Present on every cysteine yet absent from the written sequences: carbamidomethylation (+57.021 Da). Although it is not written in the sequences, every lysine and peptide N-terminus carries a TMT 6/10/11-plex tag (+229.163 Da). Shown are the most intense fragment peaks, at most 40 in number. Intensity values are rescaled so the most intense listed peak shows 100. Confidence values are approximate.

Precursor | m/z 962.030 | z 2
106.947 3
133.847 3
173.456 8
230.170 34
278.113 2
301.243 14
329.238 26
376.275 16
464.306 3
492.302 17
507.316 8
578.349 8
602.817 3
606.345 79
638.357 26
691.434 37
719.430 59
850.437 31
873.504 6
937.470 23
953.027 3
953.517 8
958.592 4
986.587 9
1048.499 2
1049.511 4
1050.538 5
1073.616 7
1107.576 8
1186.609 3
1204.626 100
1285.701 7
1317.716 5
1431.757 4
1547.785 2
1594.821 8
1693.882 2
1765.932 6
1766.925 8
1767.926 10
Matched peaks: 376.275 [y1 +K] | 507.316 [y2 +M] | 638.357 [y3 +M] | 850.437 [y5 +PD] | 937.470 [y6 +S] | 1107.576 [y8 +GI] | 1204.626 [y9 +P] | 602.817 [y9 2+] | 1317.716 [y10 +I] | 1431.757 [y11 +N] | 1594.821 [y12 +Y] | 329.238 [b1 +V] | 492.302 [b2 +Y] | 606.345 [b3 +N] | 719.430 [b4 +I] | 873.504 [b6 +PG] | 986.587 [b7 +I] | 1073.616 [b8 +S] | 1285.701 [b10 +PD] | 1547.785 [b12 +MM] | 1186.609 [y9-H2O] | 301.243 [a1] | 464.306 [a2] | 578.349 [a3] | 691.434 [a4] | 958.592 [a7] | 953.027 [prec-H2O 2+] | 953.517 [prec-NH3 2+] | 278.113 [YN internal] | 230.170 [cleaved tag]
Best candidate: VYNIPGISPDMMK
Chance of being right: 0.99
Alternative assignments: none found
PTMs: only the fixed ones | Formula: C81[13C]8H145N17[15N]2O23S2 | Matched intensity: 92% | Bonds covered: 11 of 12 | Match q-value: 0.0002 | Protein: Kelch-like protein 10 (KLHL10, Q6JEL2) | Neutral mass: 1922.045 Da

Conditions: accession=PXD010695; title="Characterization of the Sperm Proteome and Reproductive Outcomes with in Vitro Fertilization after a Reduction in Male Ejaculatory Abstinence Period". The sample was obtained from Homo sapiens. Sample details: material: sperm from semen; clinical group: normal. Proteolysis was carried out with trypsin. The measurements used Orbitrap Fusion as the mass spectrometer and HCD for fragmentation.